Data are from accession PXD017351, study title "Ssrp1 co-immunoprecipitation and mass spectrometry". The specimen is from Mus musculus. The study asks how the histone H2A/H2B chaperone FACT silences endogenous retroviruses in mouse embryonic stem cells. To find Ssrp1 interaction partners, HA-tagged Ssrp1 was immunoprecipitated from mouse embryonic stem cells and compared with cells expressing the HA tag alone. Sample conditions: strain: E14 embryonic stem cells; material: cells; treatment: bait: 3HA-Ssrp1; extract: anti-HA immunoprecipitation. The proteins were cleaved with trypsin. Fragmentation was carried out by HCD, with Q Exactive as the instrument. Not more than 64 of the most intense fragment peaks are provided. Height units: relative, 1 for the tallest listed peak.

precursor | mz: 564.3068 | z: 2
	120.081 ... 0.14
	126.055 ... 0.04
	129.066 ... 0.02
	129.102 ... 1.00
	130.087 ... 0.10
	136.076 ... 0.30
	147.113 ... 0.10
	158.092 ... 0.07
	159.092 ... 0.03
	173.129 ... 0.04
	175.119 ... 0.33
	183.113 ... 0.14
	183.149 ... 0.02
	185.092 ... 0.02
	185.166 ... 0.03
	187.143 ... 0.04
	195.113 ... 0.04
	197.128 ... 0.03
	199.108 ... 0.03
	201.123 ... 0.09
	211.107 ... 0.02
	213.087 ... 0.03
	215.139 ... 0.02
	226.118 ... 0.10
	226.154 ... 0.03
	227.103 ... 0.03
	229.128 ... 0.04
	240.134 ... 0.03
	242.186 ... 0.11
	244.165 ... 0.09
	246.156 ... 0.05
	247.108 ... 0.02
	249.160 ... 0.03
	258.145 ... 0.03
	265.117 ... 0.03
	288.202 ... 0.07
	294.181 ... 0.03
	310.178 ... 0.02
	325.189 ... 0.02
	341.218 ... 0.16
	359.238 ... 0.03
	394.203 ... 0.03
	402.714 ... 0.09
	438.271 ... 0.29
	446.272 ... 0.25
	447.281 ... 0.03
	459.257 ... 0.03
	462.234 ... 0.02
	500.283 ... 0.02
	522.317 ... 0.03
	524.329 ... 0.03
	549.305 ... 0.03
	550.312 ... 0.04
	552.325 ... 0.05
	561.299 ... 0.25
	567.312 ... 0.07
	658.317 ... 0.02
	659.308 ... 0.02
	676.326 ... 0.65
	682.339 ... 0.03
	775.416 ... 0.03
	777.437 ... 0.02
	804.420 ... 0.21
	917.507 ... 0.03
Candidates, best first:
#1 (-17.03)-QVLKDDSLAR (very strong)
Modified residues: cyclisation to pyroglutamate on the N-terminus
Precursor error: +0.7 ppm
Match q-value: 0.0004
Protein: Inner nuclear membrane protein Man1 (Lemd3, Q9WU40)
Location: 281-290
Organism: Mus musculus
Order not fixed by the main ion series: Q1-V2
Annotated peaks: y1-NH3 (158.092); int SL-CO (173.129); y1 (175.119); a2 (183.113); int SL (201.123); b2 (211.107); y2-NH3 (229.128); int LK (242.186); y2 (246.156); y3 (359.238); y7-NH3++ (394.203); y7++ (402.714); y4 (446.272); y8++ (459.257); b5-H2O (549.305); y5 (561.299); b5 (567.312); y6-H2O (658.317); y6 (676.326); b6 (682.339); y7 (804.420); y8 (917.507)